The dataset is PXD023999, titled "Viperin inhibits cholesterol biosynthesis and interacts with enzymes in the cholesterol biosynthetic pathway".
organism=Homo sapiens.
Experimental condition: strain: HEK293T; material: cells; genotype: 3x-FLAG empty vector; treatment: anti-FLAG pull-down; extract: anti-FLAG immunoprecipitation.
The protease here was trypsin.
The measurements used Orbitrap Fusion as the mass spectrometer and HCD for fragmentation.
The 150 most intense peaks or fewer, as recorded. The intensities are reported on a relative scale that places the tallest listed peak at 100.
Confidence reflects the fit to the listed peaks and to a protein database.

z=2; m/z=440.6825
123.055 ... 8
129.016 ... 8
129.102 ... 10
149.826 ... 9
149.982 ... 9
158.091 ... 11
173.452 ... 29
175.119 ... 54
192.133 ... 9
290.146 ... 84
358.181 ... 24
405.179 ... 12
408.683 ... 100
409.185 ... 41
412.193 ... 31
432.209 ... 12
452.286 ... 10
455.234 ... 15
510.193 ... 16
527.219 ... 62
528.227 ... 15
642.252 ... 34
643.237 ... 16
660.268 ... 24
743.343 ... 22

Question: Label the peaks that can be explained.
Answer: y1 +R at 175.119; y2 +D at 290.146; y3 +D at 405.179; y1-NH3 at 158.091; b4-CH4SO at 412.193; b5-CH4SO at 527.219; b6-CH4SO at 642.252; precursor-CH4SO 2+ at 408.683; precursor-CH4SO 2+ M+1 at 409.185; b5-CH4SO M+1 at 528.227

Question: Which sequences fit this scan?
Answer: RGM[+15.9949]DDDR
Reliability: fairly confident
Other possibilities: none

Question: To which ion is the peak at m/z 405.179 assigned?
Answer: m/z 405.179, ion y3, the last 3 residues (DDR), charge 1+.